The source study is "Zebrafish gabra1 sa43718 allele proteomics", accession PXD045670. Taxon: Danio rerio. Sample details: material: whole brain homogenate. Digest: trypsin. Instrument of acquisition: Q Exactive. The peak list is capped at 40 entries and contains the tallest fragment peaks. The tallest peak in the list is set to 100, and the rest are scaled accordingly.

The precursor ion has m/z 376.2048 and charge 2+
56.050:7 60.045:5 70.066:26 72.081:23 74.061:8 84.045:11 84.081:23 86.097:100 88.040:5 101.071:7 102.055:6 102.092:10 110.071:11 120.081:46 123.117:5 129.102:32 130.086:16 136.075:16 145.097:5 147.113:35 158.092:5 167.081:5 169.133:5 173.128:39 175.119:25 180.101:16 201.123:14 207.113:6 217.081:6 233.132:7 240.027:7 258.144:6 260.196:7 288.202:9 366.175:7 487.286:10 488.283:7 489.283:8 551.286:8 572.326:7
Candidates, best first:
1. SIVGM[Oxidation]TK (40%)
2. SIM[Oxidation]GTVK (10%)
3. SLGLM[Oxidation]SK (10%)
More than one peptide fits the precursor and some of the fragments.
Observed mass: 750.395 Da
Peak assignments (best match): 86.097 Imm-L/I, 173.128 a2+, 147.113 y1+, 129.102 y1-H2O+, 84.081 Imm-K-NH3, 72.081 Imm-V, 130.086 y1-NH3+, 201.123 b2+, 487.286 y5-CH4SO+, 74.061 Imm-T, 551.286 y5+, 60.045 a1+